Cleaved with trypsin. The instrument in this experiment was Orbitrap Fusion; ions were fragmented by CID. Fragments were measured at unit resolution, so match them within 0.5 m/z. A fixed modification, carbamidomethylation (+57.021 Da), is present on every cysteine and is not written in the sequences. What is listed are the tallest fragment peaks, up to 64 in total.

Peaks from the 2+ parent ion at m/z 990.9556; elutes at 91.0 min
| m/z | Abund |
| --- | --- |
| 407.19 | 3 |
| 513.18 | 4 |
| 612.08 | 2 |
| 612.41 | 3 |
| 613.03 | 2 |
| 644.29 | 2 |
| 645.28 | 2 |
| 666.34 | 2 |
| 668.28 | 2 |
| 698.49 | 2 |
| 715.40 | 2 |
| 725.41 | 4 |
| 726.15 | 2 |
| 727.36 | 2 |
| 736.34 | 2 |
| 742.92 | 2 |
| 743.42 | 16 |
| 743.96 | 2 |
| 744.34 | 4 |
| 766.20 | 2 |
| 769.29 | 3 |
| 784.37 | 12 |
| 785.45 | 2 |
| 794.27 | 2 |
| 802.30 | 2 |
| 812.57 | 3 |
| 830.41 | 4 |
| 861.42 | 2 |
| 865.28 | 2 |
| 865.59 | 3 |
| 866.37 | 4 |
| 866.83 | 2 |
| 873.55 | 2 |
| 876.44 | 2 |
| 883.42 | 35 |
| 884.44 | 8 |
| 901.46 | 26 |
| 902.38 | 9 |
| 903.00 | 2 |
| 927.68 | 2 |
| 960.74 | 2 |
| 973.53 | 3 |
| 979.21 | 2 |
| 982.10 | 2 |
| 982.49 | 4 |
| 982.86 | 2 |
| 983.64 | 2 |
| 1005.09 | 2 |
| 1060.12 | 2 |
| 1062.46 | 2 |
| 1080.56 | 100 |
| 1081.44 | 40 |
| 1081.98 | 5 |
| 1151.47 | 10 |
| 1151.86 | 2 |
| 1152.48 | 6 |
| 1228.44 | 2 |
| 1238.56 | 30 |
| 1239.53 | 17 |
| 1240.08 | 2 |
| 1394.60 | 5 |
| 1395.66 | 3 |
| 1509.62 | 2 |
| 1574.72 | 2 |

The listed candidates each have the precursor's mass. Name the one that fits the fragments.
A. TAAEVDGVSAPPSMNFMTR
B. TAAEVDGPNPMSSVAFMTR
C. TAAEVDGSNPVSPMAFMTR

TAAEVDGVSAPPSMNFMTR, labeled A.

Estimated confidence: secure
Peak labels: y3+ at 407.19, b7+ at 644.29, y5+ at 668.28, a8+ at 715.40, b8-H2O+ at 725.41, b8+ at 743.42, b9+ at 830.41, a10+ at 873.55, b10-H2O+ at 883.42, b10+ at 901.46, b10+ 13C at 902.38, y9-H2O+ at 1062.46, y9+ at 1080.56, y9+ 13C at 1081.44, y10+ at 1151.47, y11+ at 1238.56, y11+ 13C at 1239.53, y13+ at 1394.60, y13+ 13C at 1395.66, y14+ at 1509.62, b16+ at 1574.72